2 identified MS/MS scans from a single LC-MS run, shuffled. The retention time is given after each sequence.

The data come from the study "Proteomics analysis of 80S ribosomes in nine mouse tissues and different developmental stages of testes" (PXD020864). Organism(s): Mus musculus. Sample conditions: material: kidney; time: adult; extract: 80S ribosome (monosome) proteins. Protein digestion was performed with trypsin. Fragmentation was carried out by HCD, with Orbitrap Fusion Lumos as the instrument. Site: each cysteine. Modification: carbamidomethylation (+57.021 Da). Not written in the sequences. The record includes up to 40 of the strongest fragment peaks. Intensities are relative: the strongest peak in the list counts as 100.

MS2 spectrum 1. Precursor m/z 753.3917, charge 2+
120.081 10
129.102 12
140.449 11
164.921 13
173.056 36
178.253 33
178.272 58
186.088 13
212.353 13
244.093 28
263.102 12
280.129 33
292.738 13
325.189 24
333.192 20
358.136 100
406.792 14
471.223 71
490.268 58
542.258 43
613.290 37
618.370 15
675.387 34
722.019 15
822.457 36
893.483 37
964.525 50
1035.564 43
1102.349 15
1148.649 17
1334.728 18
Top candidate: [Carbamyl]-EANLAAAFGKPINF
Estimated confidence: probable, 90%
Ion assignments: 120.081 immonium F, 173.056 b1, 186.088 internal AN, 244.093 b2, 263.102 y2-17, 280.129 y2, 325.189 internal PIN, 333.192 internal FGK, 358.136 b3, 471.223 b4, 490.268 y4, 542.258 b5, 613.290 b6, 618.370 y5, 675.387 y6, 822.457 y7, 893.483 y8, 964.525 y9, 1035.564 y10, 1148.649 y11
RT (min): 87.6

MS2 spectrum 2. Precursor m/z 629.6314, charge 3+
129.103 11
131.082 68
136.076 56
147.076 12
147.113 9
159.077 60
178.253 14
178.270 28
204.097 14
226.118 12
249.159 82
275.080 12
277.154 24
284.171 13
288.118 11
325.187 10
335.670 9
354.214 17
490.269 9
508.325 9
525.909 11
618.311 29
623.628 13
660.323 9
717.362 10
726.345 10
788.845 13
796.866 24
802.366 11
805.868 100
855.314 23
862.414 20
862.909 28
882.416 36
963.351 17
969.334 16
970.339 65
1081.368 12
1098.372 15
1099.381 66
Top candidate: YLCNTPQKPN[Deamidated]DRDHK
Estimated confidence: probable, 90%
Ion assignments: 129.103 y1-18, 136.076 immonium Y, 147.113 y1, 226.118 internal PQ, 249.159 a2, 275.080 internal CN, 277.154 b2, 284.171 y2, 335.670 y5^2, 354.214 internal PQK, 618.311 y10^2, 623.628 precursor-18^3, 660.323 y11-17^2, 796.866 y13-18^2, 802.366 b13^2, 805.868 y13^2, 862.414 y14^2, 862.909 y14^2 isotope, 882.416 y7
RT (min): 11.6